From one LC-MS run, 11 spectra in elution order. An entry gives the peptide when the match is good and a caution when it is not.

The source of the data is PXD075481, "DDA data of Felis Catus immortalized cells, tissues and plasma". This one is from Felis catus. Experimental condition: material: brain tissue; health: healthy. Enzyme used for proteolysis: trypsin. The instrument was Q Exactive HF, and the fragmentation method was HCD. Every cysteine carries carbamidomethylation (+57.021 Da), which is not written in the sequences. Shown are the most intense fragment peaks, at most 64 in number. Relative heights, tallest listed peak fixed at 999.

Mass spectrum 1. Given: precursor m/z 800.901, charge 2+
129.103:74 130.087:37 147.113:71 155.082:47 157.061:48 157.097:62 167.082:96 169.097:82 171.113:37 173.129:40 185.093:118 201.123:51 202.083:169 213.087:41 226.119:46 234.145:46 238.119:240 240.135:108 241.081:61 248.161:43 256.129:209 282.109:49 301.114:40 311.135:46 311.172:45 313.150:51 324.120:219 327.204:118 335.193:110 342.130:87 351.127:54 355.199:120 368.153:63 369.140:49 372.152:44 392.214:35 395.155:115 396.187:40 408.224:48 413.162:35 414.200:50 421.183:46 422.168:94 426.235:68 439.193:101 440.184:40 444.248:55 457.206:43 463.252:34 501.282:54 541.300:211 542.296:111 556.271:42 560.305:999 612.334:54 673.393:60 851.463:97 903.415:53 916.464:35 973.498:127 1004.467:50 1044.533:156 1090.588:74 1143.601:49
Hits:
1. SNPSAVAGNEIPGASTK as its M+1 isotope	99%
Organism: Felis catus
Residues whose order the peaks leave open: S1-N2, P3-A5, G8-E10, G13-A14
Annotation:
129.103	y1-H2O+
130.087	y1-NH3+
147.113	y1+
155.082	internal PG
157.097	internal PS-CO
167.082	internal PS-H2O
171.113	internal AV
185.093	internal PS
202.083	b2+
226.119	internal PGA
238.119	internal PSA-H2O
248.161	y2+
256.129	internal PSA
282.109	b3-NH3+
301.114	internal GNE
313.150	internal PGAS
335.193	y3+
355.199	internal PSAV
368.153	b4-H2O+
369.140	b4-NH3+
372.152	internal AGNE
414.200	internal GNEI
426.235	internal PSAVA
439.193	b5-H2O+
457.206	b5+
463.252	y5+
542.296	y6-H2O+
556.271	b6+
560.305	y6+
673.393	y7+
973.498	y10+
1044.533	y11+
1143.601	y12+

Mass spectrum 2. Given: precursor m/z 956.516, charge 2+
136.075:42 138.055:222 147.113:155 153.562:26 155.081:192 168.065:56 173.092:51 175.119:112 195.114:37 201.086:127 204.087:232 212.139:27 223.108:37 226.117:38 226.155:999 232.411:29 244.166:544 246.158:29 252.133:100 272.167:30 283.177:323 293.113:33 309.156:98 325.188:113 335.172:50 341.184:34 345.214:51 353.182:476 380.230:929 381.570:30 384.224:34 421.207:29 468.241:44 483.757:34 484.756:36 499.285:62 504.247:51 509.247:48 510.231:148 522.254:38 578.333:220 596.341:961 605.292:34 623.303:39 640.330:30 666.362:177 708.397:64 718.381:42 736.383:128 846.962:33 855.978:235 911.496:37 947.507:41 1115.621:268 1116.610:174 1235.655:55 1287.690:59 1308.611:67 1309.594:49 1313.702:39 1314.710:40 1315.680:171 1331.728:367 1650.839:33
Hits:
1. AEPGPKPPPETTLPPGTPK as its M+1 isotope	90%
Organism: Felis catus
Residues whose order the peaks leave open: A1-E2, P3-K6, P7-L13, P15-G16
Annotation:
147.113	y1+
173.092	a2+
201.086	b2+
226.155	y2-H2O+
244.166	y2+
252.133	internal PGP
283.177	internal GPK
345.214	y3+
353.182	internal PPGT
380.230	internal PGPK
384.224	y4-H2O+
421.207	internal PPPE
499.285	y5+
522.254	internal PPPET
578.333	y6-H2O+
596.341	y6+
623.303	internal PPPETT
666.362	y13++
846.962	y17-H2O++
855.978	y17++
911.496	y18-H2O++
947.507	precursor-NH3++
1287.690	a13+
1313.702	y13-H2O+
1314.710	y13-NH3+
1315.680	b13+
1331.728	y13+
1650.839	b17-NH3+

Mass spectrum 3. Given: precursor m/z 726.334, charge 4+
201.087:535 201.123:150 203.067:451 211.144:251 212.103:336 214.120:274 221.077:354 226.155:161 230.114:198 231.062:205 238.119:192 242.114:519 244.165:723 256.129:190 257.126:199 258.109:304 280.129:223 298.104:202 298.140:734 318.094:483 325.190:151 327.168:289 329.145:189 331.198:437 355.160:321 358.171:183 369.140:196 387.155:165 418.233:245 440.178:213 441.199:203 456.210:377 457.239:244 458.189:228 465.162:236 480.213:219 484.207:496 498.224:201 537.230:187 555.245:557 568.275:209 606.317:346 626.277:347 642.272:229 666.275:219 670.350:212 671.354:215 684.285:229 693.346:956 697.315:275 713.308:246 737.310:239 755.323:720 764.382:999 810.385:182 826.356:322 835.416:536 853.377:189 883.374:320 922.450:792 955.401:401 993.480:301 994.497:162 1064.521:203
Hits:
1. EAPAEGEAAEPGSPSAAEGEAASAASSTSSPK as its M+1 isotope	99%
Organism: Felis catus
Residues whose order the peaks leave open: E1-A2, A4-E5, P11-E20, S27-T28, P31-K32
Annotation:
201.087	b2+
212.103	internal SAA-H2O
226.155	y2-H2O+
230.114	internal SAA
238.119	internal PSA-H2O
242.114	internal PGS
244.165	y2+
256.129	internal PSA
258.109	internal AEG
280.129	b3-H2O+
298.140	b3+
327.168	internal PSAA
329.145	internal GEAA
331.198	y3+
355.160	internal PAEG
387.155	internal AEGE
418.233	y4+
456.210	internal PSAAE
480.213	b5-H2O+
484.207	internal PAEGE
498.224	b5+
537.230	b6-H2O+
555.245	b6+
606.317	y6+
666.275	b7-H2O+
684.285	b7+
693.346	y7+
737.310	b8-H2O+
755.323	b8+
764.382	y8+
826.356	b9+
835.416	y9+
922.450	y10+
955.401	b10+
993.480	y11+
1064.521	y12+

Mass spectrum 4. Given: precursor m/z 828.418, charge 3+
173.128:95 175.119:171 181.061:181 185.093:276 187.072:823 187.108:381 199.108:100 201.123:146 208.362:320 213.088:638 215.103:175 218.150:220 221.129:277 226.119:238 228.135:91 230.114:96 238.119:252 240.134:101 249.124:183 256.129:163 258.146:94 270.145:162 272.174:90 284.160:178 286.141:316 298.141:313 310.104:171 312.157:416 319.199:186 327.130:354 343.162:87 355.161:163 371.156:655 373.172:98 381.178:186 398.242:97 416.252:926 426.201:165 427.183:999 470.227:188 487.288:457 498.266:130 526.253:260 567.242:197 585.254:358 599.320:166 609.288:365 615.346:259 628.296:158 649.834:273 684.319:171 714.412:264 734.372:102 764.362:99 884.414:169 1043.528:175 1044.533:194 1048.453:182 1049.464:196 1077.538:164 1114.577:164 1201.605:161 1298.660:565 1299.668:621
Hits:
1. GEVSAPDVDVTLPSADVDVQAPTAK as its M+2 isotope	99%
Organism: Felis catus
Residues whose order the peaks leave open: G1-E2, A5-L12, D16-D18, A24-K25
Annotation:
187.072	b2+
201.123	y2-NH3+
218.150	y2+
238.119	internal SAP-H2O
256.129	internal SAP
258.146	a3+
270.145	internal APT
286.141	b3+
312.157	internal PDV
319.199	y3+
343.162	internal DVQ
355.161	b4-H2O+
371.156	internal SAPD
373.172	b4+
398.242	y4-H2O+
416.252	y4+
426.201	b5-H2O+
427.183	internal PDVD
470.227	internal PSADV
487.288	y5+
526.253	internal PDVDV
585.254	internal PSADVD
615.346	y6+
649.834	y13++
714.412	y7+
1043.528	y10+
1044.533	y10+ 13C
1114.577	y11+
1201.605	y12+
1298.660	y13+
1299.668	y13+ 13C

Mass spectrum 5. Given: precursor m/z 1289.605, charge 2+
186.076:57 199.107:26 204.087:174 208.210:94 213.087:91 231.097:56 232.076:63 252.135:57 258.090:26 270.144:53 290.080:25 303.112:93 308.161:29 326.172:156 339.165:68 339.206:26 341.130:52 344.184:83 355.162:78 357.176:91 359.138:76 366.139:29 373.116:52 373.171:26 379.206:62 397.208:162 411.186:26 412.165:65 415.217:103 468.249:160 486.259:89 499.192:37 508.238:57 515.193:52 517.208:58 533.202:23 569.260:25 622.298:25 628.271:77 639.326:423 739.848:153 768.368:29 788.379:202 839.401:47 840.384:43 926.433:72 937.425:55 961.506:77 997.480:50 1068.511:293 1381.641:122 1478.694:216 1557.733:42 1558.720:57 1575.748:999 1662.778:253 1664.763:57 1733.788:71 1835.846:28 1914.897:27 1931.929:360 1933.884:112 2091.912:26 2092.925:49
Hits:
1. ETIAACPTASPPPTDAASAEPYGFR as its M+1 isotope	99%
Organism: Felis catus
Residues whose order the peaks leave open: E1-T2, P7-T8, P13-D15, P21-Y22, G23-R25
Annotation:
199.107	internal PT
213.087	b2-H2O+
231.097	b2+
232.076	internal AC
252.135	internal PTA-H2O
258.090	internal CP
270.144	internal PTA
303.112	internal AAC
326.172	b3-H2O+
341.130	internal CPT-H2O
344.184	b3+
357.176	internal PTAS
359.138	internal CPT
379.206	y3+
397.208	b4-H2O+
411.186	internal PPTD
415.217	b4+
468.249	b5-H2O+
486.259	b5+
508.238	internal PPPTD
622.298	y5-NH3+
628.271	b6-H2O+
639.326	y5+
739.848	y14++
768.368	y6+
788.379	y15++
839.401	y7+
926.433	y8+
997.480	y9+
1068.511	y10+
1381.641	y13+
1478.694	y14+
1557.733	y15-H2O+
1558.720	y15-NH3+
1575.748	y15+
1662.778	y16+
1733.788	y17+
1914.897	y19-NH3+
1931.929	y19+
2091.912	y20+
2092.925	y20+ 13C

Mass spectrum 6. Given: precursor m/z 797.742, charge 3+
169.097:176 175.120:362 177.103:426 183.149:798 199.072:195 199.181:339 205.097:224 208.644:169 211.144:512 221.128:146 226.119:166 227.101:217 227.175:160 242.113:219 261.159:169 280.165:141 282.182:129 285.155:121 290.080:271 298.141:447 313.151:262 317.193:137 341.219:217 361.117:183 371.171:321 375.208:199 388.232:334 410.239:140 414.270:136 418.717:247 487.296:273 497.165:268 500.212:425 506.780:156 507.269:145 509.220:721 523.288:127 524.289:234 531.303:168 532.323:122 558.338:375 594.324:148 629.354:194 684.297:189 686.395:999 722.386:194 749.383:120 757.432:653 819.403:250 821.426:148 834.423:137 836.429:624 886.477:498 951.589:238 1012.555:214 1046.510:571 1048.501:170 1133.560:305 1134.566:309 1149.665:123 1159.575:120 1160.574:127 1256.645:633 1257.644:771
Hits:
1. SPGAPLAQNPAEPLCEAGAAVAAAR as its M+2 isotope	99%
Organism: Felis catus
Residues whose order the peaks leave open: S1-G3, P5-L6, P10-E12, P13-L14, G18-A19
Annotation:
175.120	y1+
226.119	internal PGA
242.113	b3+
282.182	internal APL
285.155	a4+
298.141	internal PAE
313.151	b4+
317.193	y3+
361.117	internal CEA
388.232	y4+
410.239	internal PLAQ
487.296	y5+
523.288	b6+
524.289	b6+ 13C
558.338	y6+
594.324	b7+
686.395	y8+
722.386	b8+
757.432	y9+
819.403	b9-NH3+
834.423	y17++
836.429	b9+
886.477	y10+
1046.510	y11+
1133.560	b12+
1134.566	b12+ 13C
1256.645	y13+
1257.644	y13+ 13C

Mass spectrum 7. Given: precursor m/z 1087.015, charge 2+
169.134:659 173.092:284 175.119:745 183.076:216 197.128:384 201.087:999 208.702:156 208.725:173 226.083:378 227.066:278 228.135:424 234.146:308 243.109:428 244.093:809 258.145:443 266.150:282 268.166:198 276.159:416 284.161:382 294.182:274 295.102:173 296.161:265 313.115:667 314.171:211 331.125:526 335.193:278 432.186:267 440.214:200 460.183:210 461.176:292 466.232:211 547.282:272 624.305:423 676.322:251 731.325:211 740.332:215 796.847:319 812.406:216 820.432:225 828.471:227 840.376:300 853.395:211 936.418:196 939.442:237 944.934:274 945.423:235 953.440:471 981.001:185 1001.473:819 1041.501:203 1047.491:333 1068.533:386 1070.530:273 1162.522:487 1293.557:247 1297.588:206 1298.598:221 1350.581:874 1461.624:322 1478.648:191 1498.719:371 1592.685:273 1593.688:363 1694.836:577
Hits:
1. QDSFPVSLEQTVTDSAMTSK as its M+2 isotope	75%
2. QDSFPVSLEQ(deam)TVTDSAMTSK as its M+1 isotope	15%
Either deamidation, or the instrument picked a heavier isotope.
Organism: Felis catus
Annotation for the leading candidate:
226.083	b2-H2O+
227.066	b2-NH3+
234.146	y2+
244.093	b2+
266.150	internal PVS-H2O
284.161	internal PVS
313.115	b3-H2O+
331.125	b3+
335.193	y3+
460.183	b4-H2O+
461.176	b4-NH3+
466.232	y4+
624.305	y6+
840.376	y8+
939.442	y9+
1297.588	y12+
1298.598	y12+ 13C

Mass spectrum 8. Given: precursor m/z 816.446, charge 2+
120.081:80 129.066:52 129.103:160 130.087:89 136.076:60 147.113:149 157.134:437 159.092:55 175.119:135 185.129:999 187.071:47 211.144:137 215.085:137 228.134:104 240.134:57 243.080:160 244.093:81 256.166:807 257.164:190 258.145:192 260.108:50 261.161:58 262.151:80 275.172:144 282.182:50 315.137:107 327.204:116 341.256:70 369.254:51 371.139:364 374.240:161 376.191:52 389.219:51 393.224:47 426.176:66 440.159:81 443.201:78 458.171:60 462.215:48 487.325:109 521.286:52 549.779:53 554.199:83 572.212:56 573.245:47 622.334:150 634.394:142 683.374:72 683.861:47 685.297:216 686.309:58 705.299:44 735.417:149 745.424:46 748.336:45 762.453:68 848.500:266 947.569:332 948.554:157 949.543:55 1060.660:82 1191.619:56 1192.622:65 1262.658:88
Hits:
1. LAALADQWQFLVQK as its M+1 isotope	90%
Organism: Felis catus
Residues whose order the peaks leave open: L1-A2, D6-Q7
Annotation:
120.081	Imm-F
129.103	y1-H2O+
130.087	y1-NH3+
147.113	y1+
157.134	a2+
159.092	Imm-W
185.129	b2+
187.071	internal AD
228.134	internal VQ
244.093	internal DQ
256.166	b3+
257.164	y2-H2O+
258.145	y2-NH3+
261.161	internal FL
275.172	y2+
327.204	internal AALA
341.256	a4+
369.254	b4+
374.240	y3+
389.219	internal QFL
462.215	internal WQF
487.325	y4+
634.394	y5+
683.374	b7+
745.424	y6-NH3+
762.453	y6+
1191.619	y9+
1192.622	y9+ 13C
1262.658	y10+

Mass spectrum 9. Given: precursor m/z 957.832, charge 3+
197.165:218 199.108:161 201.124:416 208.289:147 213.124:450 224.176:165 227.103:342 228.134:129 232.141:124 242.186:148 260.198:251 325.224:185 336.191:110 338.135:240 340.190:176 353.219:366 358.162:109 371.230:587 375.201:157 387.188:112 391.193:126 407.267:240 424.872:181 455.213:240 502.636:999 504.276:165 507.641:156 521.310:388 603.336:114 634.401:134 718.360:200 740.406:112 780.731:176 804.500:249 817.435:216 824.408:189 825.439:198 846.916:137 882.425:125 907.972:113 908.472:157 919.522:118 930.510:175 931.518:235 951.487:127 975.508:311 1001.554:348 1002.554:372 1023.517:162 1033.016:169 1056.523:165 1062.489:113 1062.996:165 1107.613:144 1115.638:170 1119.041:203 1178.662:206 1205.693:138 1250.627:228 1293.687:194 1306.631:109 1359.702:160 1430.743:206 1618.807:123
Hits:
1. KIEPELDGSSPVTSHDASTN(deam)GLINFIK as its M+1 isotope	90%
Organism: Felis catus
Residues whose order the peaks leave open: K1-I2, P4-D7, G8-S9, P11-V12, T13-S14, S18-T19, I26-K27
Annotation:
199.108	internal EP-CO
201.124	internal VT
224.176	b2-H2O+
227.103	internal EP
228.134	internal IN
242.186	b2+
260.198	y2+
340.190	internal IEP
353.219	b3-H2O+
358.162	internal ELD
371.230	b3+
375.201	internal INF
387.188	internal TN(deam)GL
407.267	y3+
455.213	internal PELD
504.276	y4-NH3+
521.310	y4+
634.401	y5+
804.500	y7+
825.439	b7+
846.916	b16++
882.425	b17++
907.972	y17++
908.472	y17++ 13C
919.522	y8+
951.487	y18++
1002.554	y9-H2O+
1023.517	y20++
1056.523	b10+
1062.489	b21++
1062.996	b21++ 13C
1107.613	y10+
1119.041	b22++
1178.662	y11+
1250.627	y24++
1293.687	y12+
1306.631	y25-NH3++
1430.743	y13+
1618.807	y15+

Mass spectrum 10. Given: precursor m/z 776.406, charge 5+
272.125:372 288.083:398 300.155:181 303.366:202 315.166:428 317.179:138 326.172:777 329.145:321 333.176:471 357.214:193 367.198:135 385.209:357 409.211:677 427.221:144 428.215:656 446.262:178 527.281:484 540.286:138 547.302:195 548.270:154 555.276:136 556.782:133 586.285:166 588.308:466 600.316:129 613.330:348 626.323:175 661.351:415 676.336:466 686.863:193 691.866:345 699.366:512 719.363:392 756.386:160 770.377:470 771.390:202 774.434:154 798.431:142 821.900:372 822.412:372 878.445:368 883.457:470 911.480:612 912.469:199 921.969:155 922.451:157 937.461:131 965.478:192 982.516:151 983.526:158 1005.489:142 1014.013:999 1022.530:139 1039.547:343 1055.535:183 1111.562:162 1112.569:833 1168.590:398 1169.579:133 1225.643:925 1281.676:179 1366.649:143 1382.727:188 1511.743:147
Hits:
1. VAEQVGIDKGDIPDLTQAPSSLMETLEQHLNTLEGK as its M+1 isotope	95%
Organism: Felis catus
Residues whose order the peaks leave open: V1-E3, G6-D8, K9-D11, P13-D14, L15-A18, E34-K36
Annotation:
272.125	internal PSS
300.155	b3+
315.166	y3-H2O+
326.172	internal DIP
329.145	internal AEQ
333.176	y3+
357.214	internal IDK
385.209	internal VGID
428.215	b4+
446.262	y4+
527.281	b5+
547.302	y5+
548.270	y14+++
555.276	internal PDLTQ
556.782	b11++
613.330	b12++
661.351	y6+
676.336	y18+++
691.866	y12++
719.363	b14++
756.386	y13++
774.434	y7+
821.900	y14++
878.445	y15++
911.480	y8+
921.969	y16++
965.478	y17++
1005.489	y18-NH3++
1014.013	y18++
1022.530	y28+++
1039.547	y9+
1112.569	b11+
1168.590	y10+
1225.643	b12+
1281.676	y11+
1382.727	y12+
1511.743	y13+

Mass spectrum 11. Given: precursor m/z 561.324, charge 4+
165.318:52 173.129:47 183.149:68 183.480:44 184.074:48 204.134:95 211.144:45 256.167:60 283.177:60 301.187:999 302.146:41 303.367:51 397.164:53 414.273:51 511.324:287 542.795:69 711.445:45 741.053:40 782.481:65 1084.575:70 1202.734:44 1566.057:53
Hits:
1. AAQKLEQFVSILMASIPLPGK as its M+1 isotope	85%
Organism: Felis catus
Residues whose order the peaks leave open: A1-M13, S15-I16, G20-K21
Annotation:
183.149	internal IP-CO
204.134	y2+
211.144	internal IP
256.167	y5++
283.177	y3-H2O+
301.187	y3+
414.273	y4+
511.324	y5+
542.795	b10-H2O++
711.445	y7+
782.481	y8+
1084.575	b10-H2O+